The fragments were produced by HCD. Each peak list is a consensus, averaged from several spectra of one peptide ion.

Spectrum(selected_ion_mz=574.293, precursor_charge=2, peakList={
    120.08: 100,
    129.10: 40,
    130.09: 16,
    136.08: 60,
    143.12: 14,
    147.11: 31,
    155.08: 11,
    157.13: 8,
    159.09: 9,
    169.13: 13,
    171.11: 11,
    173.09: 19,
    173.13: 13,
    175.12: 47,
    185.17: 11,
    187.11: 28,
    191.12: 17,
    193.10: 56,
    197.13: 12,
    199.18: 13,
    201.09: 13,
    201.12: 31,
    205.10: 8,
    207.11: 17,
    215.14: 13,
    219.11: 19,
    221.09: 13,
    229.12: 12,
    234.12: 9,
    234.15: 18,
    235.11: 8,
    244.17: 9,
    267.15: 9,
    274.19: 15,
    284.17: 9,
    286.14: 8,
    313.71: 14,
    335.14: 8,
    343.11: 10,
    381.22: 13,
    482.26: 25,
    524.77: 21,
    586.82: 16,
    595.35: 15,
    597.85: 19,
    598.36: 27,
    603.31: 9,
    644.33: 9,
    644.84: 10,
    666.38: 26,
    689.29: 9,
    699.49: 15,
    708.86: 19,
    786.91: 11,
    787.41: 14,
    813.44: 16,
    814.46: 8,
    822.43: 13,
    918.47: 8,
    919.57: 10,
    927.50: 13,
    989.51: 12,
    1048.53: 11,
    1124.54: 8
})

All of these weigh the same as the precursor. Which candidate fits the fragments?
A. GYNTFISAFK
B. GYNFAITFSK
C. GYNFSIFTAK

Candidate B. Matched b and y ions stand at 5 for A, 9 for B and 6 for C.

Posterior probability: 99%
Assignments:
* 120.08 = Imm-F
* 129.10 = y1-18
* 130.09 = y1-17
* 136.08 = Imm-Y
* 147.11 = y1
* 193.10 = a2
* 221.09 = b2
* 234.15 = y2
* 335.14 = b3
* 381.22 = y3
* 482.26 = y4
* 595.35 = y5
* 666.38 = y6
* 927.50 = y8